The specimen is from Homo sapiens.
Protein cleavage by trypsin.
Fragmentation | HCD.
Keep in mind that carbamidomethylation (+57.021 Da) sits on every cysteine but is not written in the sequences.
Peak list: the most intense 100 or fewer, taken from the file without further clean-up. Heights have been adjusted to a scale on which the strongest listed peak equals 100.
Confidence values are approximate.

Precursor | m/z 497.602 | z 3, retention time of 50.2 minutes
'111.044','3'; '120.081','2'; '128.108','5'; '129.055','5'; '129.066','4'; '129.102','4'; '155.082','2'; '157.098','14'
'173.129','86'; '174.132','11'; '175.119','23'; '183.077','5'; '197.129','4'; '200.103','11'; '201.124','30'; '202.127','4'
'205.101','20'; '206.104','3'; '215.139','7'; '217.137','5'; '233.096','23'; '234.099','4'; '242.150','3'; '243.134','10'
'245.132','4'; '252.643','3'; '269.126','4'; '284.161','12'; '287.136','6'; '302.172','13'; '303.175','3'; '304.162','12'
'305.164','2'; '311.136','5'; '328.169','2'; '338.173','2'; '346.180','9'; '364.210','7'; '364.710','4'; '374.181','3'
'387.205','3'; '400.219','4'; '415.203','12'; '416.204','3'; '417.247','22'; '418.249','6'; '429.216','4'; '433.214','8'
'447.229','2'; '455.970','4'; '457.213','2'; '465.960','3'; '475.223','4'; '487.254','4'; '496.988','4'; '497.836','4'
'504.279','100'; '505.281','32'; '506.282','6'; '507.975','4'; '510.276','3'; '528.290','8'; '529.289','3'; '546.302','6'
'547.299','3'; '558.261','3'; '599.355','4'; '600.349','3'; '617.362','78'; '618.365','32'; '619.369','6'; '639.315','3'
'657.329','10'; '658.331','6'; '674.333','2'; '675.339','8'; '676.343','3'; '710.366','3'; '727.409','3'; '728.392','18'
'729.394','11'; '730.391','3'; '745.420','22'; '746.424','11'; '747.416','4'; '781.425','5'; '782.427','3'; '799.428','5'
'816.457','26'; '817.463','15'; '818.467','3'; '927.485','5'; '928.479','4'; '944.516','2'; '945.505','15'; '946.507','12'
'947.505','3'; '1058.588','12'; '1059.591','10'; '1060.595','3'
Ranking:
* TVTMLQ[Deamidated]AQLSLER, probability 99%
Elemental formula: C63H111N17O22S | Explained intensity: 87% | Bonds covered: 11 of 12 | Precursor neutral mass: 1489.784 Da | Order taken from the database: T1-V2
Interpreted peaks: y1 at 175.12 | y2 at 304.16 | y3 at 417.25 | y4 at 504.28 | y4^2 at 252.64 | y5 at 617.36 | y6 at 745.42 | y7 at 816.46 | y8 at 945.51 | y9 at 1058.59 | b2 at 201.12 | b3 at 302.17 | b4 at 433.21 | b5 at 546.30 | b6 at 675.34 | y2-NH3 at 287.14 | y3-NH3 at 400.22 | y4-NH3 at 487.25 | y5-H2O at 599.36 | y6-H2O at 727.41 | y6-NH3 at 728.39 | y6-H2O^2 at 364.21 | y7-NH3 at 799.43 | y8-H2O at 927.49 | b3-H2O at 284.16 | b4-H2O at 415.20 | b5-H2O at 528.29 | b6-H2O at 657.33 | a2 at 173.13 | AQ internal at 200.10 | TM-CO internal at 205.10 | LQ[Deamidated]-CO internal at 215.14 | ML-CO internal at 217.14 | TM internal at 233.10 | QL internal at 242.15 | LQ[Deamidated] internal at 243.13 | ML internal at 245.13 | TML-H2O internal at 328.17 | TML internal at 346.18 | TMLQ[Deamidated] internal at 475.22 | a2 M+1 at 174.13 | b2 M+1 at 202.13 | TM-CO internal M+1 at 206.10 | TM internal M+1 at 234.10 | b3 M+1 at 303.18 | y2 M+1 at 305.16 | y6-H2O^2 M+1 at 364.71 | b4-H2O M+1 at 416.20 | y3 M+1 at 418.25 | y4 M+1 at 505.28 | y4 M+2 at 506.28 | b5-H2O M+1 at 529.29 | y5 M+1 at 618.37 | y5 M+2 at 619.37 | b6-H2O M+1 at 658.33 | b6 M+1 at 676.34 | y6-NH3 M+1 at 729.39 | y6-NH3 M+2 at 730.39 | y6 M+1 at 746.42 | y7 M+1 at 817.46 | y7 M+2 at 818.47 | y8 M+1 at 946.51 | y8 M+2 at 947.51 | y9 M+1 at 1059.59 | y9 M+2 at 1060.60